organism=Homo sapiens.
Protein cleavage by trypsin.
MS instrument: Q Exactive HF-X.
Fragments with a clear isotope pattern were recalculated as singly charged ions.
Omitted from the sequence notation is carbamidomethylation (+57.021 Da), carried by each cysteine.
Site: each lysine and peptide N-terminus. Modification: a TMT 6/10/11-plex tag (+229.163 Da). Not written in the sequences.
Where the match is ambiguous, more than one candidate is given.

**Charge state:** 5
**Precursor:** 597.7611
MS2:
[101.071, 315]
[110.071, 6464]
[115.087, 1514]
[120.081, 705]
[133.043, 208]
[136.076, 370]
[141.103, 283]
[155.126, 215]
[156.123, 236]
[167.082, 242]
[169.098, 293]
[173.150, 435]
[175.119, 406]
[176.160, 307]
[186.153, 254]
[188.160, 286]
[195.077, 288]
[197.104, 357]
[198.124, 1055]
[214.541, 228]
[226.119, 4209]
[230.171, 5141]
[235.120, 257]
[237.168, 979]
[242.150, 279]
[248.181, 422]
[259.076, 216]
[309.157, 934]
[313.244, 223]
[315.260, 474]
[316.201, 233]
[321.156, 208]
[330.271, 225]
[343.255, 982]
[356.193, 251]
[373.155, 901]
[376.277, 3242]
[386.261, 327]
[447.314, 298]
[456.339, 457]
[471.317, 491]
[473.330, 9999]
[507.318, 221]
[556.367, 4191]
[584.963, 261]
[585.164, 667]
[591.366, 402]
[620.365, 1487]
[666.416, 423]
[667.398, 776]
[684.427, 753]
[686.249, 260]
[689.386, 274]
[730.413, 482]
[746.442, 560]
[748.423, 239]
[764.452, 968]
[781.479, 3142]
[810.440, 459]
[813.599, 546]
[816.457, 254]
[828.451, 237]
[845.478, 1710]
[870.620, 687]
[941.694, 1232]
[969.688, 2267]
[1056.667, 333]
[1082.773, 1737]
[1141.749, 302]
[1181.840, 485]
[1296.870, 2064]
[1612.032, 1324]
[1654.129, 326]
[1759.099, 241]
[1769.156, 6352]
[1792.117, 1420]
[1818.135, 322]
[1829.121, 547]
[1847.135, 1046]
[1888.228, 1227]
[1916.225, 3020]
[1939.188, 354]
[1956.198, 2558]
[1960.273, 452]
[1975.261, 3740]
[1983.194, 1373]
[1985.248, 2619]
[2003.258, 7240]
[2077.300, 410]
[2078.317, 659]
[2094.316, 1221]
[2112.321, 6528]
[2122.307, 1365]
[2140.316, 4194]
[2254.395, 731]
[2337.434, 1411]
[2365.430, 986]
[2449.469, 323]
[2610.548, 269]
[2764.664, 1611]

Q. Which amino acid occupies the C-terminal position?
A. K (lysine).

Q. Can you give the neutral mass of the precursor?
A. M = (m/z − 1.00728) × 5 = 2983.769 Da.

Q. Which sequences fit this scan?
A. LIKGVIVDKDFSHPQM[Oxidation]PK
Estimated confidence: 99%

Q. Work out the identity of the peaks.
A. immonium Q at 101.07 | immonium H at 110.07 | immonium F at 120.08 | int(PQ-CO) at 198.12 | int(PQ) at 226.12 | cleaved tag at 230.17 | int(HP) at 235.12 | y2^2 at 237.17 | a1 at 315.26 | b1 at 343.26 | int(PQM[Oxidation]) at 373.16 | y1 at 376.28 | b2 at 456.34 | y2 at 473.33 | y3-CH4SO at 556.37 | prec-CH4SO^5 at 584.96 | prec-CH4SO^5 13C at 585.16 | y3 at 620.37 | y4-CH4SO at 684.43 | y4-H2O at 730.41 | y4 at 748.42 | y5-CH4SO at 781.48 | b3 at 813.60 | y5-NH3 at 828.45 | y5 at 845.48 | b4 at 870.62 | a5 at 941.69 | b5 at 969.69 | b6 at 1082.77 | b7 at 1181.84 | b8 at 1296.87 | b9 at 1654.13 | b10 at 1769.16 | a11 at 1888.23 | b11 at 1916.23 | a12 at 1975.26 | b12-H2O at 1985.25 | b12 at 2003.26 | a13 at 2112.32 | b13-H2O at 2122.31 | b13 at 2140.32 | a15 at 2337.43 | b15 at 2365.43

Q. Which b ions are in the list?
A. b1, b2, b3, b4, b5, b6, b7, b8, b9, b10, b11, b12, b13 and b15.

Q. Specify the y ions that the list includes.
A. y1, y2, y3, y4 and y5.

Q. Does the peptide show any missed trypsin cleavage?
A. 2 (after K3 and K9).